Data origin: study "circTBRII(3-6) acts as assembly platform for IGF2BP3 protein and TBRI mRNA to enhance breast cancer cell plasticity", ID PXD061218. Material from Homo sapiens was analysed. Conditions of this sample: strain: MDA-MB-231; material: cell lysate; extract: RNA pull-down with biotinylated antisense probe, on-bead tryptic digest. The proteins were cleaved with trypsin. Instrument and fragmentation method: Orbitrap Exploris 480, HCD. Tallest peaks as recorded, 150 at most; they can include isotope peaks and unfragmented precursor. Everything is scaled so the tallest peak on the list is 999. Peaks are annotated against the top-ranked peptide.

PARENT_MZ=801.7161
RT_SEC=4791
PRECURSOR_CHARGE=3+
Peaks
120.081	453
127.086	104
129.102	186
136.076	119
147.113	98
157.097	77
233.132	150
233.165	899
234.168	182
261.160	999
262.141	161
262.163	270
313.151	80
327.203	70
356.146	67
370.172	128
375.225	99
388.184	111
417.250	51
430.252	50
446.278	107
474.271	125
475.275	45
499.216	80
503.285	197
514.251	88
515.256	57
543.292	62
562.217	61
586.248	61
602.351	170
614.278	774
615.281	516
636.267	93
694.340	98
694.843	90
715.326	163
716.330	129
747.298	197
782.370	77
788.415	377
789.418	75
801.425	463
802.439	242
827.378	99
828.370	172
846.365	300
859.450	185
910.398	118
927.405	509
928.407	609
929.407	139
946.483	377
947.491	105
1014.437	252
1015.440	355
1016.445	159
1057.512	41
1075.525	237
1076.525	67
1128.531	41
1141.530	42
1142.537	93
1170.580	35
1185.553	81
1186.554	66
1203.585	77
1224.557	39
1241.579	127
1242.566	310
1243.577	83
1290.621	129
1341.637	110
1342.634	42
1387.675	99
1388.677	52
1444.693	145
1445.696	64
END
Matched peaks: y1+ +K 147.113 | y2+ +D 262.141 | y3+ +L 375.225 | y5+ +GA 503.285 | y6+ +V 602.351 | y8+ +GE 788.415 | y9+ +A 859.450 | y10+ +S 946.483 | y11+ +E 1075.525 | y12+ +Q 1203.585 | y13+ +S 1290.621 | y14+ +P 1387.675 | y14++ 694.340 | y15+ +G 1444.693 | b5+ 562.217 | b7+ +GQ 747.298 | b8+ +V 846.365 | y1-H2O+ 129.102 | y11-H2O+ 1057.512 | b8-CH4SO+ 782.370 | a2+ 233.132 | PSQ internal 313.151 | GPSQ internal 370.172 | y14++ M+1 694.843 | y8+ M+1 789.418 | y10+ M+1 947.491 | y11+ M+1 1076.525 | y14+ M+1 1388.677 | y15+ M+1 1445.696
Top hit: M(+15.99)LGEDGQVIGPSQESAGEVGALDK, near certain, 99%
Modified residues: oxidation on M1
Formula: C99H163N27O40S
Theoretical neutral mass: 2402.1271 Da
Error: -0.3 ppm
Share of listed intensity explained: 29%
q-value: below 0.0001
Organism: Homo sapiens